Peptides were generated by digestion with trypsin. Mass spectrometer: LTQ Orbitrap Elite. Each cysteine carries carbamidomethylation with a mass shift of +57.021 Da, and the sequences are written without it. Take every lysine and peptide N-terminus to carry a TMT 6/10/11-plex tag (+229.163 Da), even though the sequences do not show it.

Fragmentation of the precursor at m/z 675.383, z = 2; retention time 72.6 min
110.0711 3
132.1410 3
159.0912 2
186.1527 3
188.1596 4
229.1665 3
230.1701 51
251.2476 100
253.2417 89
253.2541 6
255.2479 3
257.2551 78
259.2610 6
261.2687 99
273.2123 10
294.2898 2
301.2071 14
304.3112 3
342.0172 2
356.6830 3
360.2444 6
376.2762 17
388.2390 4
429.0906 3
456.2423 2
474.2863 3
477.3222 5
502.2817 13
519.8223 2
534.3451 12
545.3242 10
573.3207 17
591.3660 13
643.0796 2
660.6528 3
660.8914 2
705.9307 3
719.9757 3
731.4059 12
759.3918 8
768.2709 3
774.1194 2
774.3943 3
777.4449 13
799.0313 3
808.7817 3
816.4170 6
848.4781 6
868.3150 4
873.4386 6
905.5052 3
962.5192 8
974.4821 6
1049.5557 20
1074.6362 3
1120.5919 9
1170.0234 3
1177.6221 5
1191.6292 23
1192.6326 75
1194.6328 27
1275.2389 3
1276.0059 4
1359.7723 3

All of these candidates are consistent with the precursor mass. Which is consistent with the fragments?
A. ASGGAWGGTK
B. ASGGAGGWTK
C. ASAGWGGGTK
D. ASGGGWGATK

A fits best. The counts of b and y ions that match are 17 for A, 13 for B, 12 for C and 11 for D.

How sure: confident
Peak annotations:
  159.0912 imm(W)
  230.1701 cleaved tag
  273.2123 a1
  301.2071 b1
  360.2444 a2
  376.2762 y1
  388.2390 b2
  474.2863 a4
  477.3222 y2
  502.2817 b4
  534.3451 y3
  545.3242 a5
  573.3207 b5
  591.3660 y4
  731.4059 a6
  759.3918 b6
  777.4449 y5
  816.4170 b7
  848.4781 y6
  873.4386 b8
  905.5052 y7
  962.5192 y8
  974.4821 b9
  1049.5557 y9